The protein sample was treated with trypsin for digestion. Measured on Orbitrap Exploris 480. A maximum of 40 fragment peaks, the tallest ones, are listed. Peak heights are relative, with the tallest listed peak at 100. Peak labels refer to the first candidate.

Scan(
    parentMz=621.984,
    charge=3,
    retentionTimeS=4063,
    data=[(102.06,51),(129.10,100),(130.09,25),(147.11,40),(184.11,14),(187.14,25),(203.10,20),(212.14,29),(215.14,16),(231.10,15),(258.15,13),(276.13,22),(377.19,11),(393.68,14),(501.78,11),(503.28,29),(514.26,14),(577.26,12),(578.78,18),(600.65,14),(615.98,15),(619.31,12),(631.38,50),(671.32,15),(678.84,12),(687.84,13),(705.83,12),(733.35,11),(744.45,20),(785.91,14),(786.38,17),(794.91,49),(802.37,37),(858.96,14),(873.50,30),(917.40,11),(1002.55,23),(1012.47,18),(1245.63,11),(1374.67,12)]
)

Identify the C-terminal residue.
Lysine [K].

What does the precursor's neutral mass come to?
1862.930 Da, where the mass equals 3 times (m/z − 1.00728).

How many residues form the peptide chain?
15 residues.

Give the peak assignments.
102.06 immonium E, 129.10 y1-H2O, 130.09 y1-NH3, 147.11 y1, 187.14 int TL-CO, 212.14 b2-CH4SO, 215.14 int TL, 258.15 y2-H2O, 276.13 b2, 377.19 b3, 501.78 y8^2, 503.28 y4, 600.65 precursor-CH4SO^3, 615.98 precursor-H2O^3, 619.31 b5, 631.38 y5, 678.84 y11-H2O^2, 687.84 y11^2, 733.35 b6, 744.45 y6, 785.91 b13-H2O^2, 786.38 b13-NH3^2, 794.91 b13^2, 858.96 y14^2, 873.50 y7, 1002.55 y8, 1245.63 y10, 1374.67 y11

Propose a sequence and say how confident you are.
M[Oxidation]KTLENEEEIKNLEK, probability 0.99

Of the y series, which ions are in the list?
y1, y4, y5, y6, y7, y8, y10, y11 and y14.

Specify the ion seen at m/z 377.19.
m/z 377.19 is identified as b3, representing the first 3 residues (MKT), charge 1+.

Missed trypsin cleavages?
No cut occurred after K2 and K11, so the count is 2.

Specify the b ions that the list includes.
b2, b3, b5, b6 and b13.